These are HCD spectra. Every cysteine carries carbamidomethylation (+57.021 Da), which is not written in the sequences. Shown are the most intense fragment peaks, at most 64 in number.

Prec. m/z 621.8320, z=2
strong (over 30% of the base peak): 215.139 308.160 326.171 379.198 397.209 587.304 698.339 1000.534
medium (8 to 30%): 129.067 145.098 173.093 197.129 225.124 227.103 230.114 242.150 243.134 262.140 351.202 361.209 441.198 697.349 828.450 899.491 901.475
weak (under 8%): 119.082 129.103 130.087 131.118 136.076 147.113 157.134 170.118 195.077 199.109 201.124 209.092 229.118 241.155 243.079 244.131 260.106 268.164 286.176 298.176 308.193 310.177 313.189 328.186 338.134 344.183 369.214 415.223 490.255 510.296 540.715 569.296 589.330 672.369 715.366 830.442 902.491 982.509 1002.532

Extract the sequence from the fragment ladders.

The neutral mass of the precursor (m/z 621.8320, 2+) is 1241.649 Da.

y ions, from the C-terminus, starting at water plus a proton (19.018):
y1 147.113: +128.095 = K
y2 262.140: +115.027 = D
y3 361.209: +99.069 = V
y4 490.255: +129.046 = E
y5 587.304: +97.049 = P
y6 715.366: +128.062 = Q
y7 828.450: +113.084 = L/I
y8 899.491: +71.041 = A
y9 1000.534: +101.043 = T
End of the y ladder to MH+: 242.12 = a gap, perhaps E + L/I, or K + N

b series read N-terminus first; origin at a proton (1.007):
b2 243.134: +242.127 = a gap, perhaps E + L/I, or K + N
b3 344.183: +101.049 = T
b4 415.223: +71.040 = A

What the steps support is <gap 242.127>TALQPEVDK; they leave the rest open. L = Leu or Ile.

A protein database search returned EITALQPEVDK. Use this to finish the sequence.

242.127 Da is EI, whose residues add up to 242.127.
Calculated mass 1241.650 Da; observed 1241.649 Da.

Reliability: confident
Marked peaks: 147.113 = y1, 262.140 = y2, 361.209 = y3, 490.255 = y4, 587.304 = y5, 715.366 = y6, 828.450 = y7, 899.491 = y8, 1000.534 = y9, 243.134 = b2, 344.183 = b3, 415.223 = b4, 129.103 = y1-18, 130.087 = y1-17, 244.131 = y2-18, 569.296 = y5-18, 697.349 = y6-18, 698.339 = y6-17, 225.124 = b2-18, 326.171 = b3-18, 397.209 = b4-18, 510.296 = b5-18, 215.139 = a2, 145.098 = internal-TA-28, 173.093 = internal-TA, 199.109 = internal-PE-28, 201.124 = internal-EV-28, 209.092 = internal-PE-18, 227.103 = internal-PE, 229.118 = internal-EV, 242.150 = internal-LQ, 268.164 = internal-ITA-18, 286.176 = internal-ITA, 313.189 = internal-ALQ, 441.198 = internal-PEVD